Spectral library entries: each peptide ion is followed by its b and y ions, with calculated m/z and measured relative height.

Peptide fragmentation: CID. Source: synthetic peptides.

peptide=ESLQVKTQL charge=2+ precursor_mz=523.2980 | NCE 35
217.082 11 b2
245.155 11 y4(2+)
260.160 76 y2
294.689 11 y5(2+)
330.166 43 b3
343.198 22 b6(2+)
358.719 119 y6(2+)
361.208 76 y3
393.721 43 b7(2+)
415.261 141 y7(2+)
458.225 619 b4
458.777 119 y8(2+)
489.303 999 y4
557.293 174 b5
588.372 391 y5
685.388 22 b6
716.430 141 y6
786.436 152 b7
829.514 54 y7
914.494 54 b8
916.546 98 y8

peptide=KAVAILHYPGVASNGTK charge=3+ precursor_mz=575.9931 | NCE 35
185.626 30 b4(2+)
200.139 10 b2
242.168 20 b5(2+)
298.710 10 b6(2+)
299.208 30 b3
305.182 10 y3
367.240 350 b7(2+)
370.245 30 b4
415.722 699 y9(2+)
419.225 20 y4
448.771 529 b8(2+)
483.329 90 b5
497.298 300 b9(2+)
506.257 60 y5
525.808 50 b10(2+)
565.783 80 y11(2+)
596.413 130 b6
610.861 30 b12(2+)
622.325 40 y12(2+)
654.377 40 b13(2+)
676.362 100 y7
678.867 90 y13(2+)
711.399 60 b14(2+)
714.386 180 y14(2+)
733.472 430 b7
739.909 30 b15(2+)
763.920 340 y15(2+)
790.433 80 b16(2+)
799.438 759 y16(2+)
830.437 999 y9
896.535 250 b8
993.588 80 b9
1130.559 10 y11

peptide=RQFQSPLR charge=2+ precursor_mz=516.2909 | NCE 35
175.119 589 y1
236.648 20 y4(2+)
280.651 30 b4(2+)
285.167 110 b2
288.203 90 y2
300.677 40 y5(2+)
324.167 90 b5(2+)
372.693 130 b6(2+)
374.211 20 y6(2+)
385.256 230 y3
429.235 290 b7(2+)
432.235 130 b3
438.240 90 y7(2+)
472.288 300 y4
560.294 370 b4
600.346 140 y5
647.326 769 b5
744.379 40 b6
747.415 410 y6
857.463 999 b7
875.473 799 y7

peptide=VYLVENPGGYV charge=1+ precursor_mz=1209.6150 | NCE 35
475.292 20 b4
492.245 440 y5
604.334 20 b5
606.288 200 y6
718.377 250 b6
735.331 80 y7
815.430 40 b7
834.399 60 y8
872.451 50 b8
929.473 180 b9
947.483 90 y9
1092.536 999 b10

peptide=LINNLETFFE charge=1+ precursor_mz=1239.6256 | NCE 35
455.261 26 b4
543.245 26 y4
568.345 141 b5
672.288 26 y5
697.388 128 b6
785.372 51 y6
798.436 448 b7
899.415 77 y7
945.504 999 b8
1013.457 77 y8
1092.572 871 b9
1126.542 26 y9

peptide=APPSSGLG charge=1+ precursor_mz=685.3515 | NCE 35
266.150 20 b3
333.177 10 y4
353.182 40 b4
440.214 70 b5
497.235 160 b6
517.262 330 y6
610.320 999 b7
614.314 230 y7

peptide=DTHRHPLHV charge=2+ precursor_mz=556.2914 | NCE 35
255.145 210 y2
255.625 30 b4(2+)
354.141 10 b3
368.229 40 y3
429.222 20 b7(2+)
448.254 210 y7(2+)
465.282 280 y4
497.752 999 b8(2+)
498.778 709 y8(2+)
510.242 110 b4
602.341 60 y5
647.301 320 b5
758.442 20 y6
857.438 440 b7